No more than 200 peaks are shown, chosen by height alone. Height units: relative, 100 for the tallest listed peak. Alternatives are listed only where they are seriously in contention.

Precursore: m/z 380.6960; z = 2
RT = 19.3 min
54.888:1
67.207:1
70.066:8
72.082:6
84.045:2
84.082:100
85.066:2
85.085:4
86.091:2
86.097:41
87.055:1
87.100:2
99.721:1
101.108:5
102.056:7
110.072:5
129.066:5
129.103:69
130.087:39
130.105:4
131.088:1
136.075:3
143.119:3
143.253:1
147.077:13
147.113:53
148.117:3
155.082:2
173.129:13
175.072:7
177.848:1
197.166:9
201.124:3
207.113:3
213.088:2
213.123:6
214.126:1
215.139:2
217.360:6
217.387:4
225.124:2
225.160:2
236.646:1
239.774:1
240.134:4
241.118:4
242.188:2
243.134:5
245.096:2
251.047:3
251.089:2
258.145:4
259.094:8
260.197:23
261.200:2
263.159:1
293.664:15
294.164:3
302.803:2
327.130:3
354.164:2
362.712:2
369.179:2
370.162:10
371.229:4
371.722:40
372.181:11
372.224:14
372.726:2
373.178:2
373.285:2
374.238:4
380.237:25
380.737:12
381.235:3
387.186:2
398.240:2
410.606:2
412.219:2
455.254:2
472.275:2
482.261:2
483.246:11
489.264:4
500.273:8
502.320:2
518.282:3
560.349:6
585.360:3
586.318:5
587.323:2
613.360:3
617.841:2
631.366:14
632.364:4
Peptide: SSPDGGLK
P(correct): 95%
Next best: none in contention
PTMs: none; Molecular formula: C31H53N9O13; Calculated mass: 759.3763 Da; Intensity explained: 57%; Bond coverage: 5 of 7; Protein: Protein PRRC2A (Prrc2a, Q7TSC1); Position in protein: 1666-1673; Precursor neutral mass: 759.377 Da; Order not fixed by the main ion series: none
Annotated peaks:
y1	147.11
y2	260.20
y4	374.24
y5	489.26
y6	586.32
y6(2+)	293.66
b2	175.07
y1-18	129.10
y1-17	130.09
y2-18	242.19
a2	147.08
parent-17(2+)	372.18
int PDGG	327.13
immonium P	70.07
immonium K-17	84.08
immonium L/I	86.10
immonium K	101.11
immonium K-17+i	85.09
immonium L/I+i	87.10
y1-18+i	130.11
y1-17+i	131.09
y1+i	148.12
y2+i	261.20
y6(2+)+i	294.16
y6+i	587.32

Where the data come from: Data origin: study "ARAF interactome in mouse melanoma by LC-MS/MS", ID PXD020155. The sample was prepared from Mus musculus. Sample conditions: strain: NRAS-mutated mouse melanoma cells; material: cultured melanoma cells; medium: HAM F-12 with 10% fetal bovine serum; extract: anti-ARAF immunoprecipitation, on-bead tryptic digest. Proteins were cut into peptides with trypsin. Mass spectrometer Q Exactive HF-X, fragmentation HCD.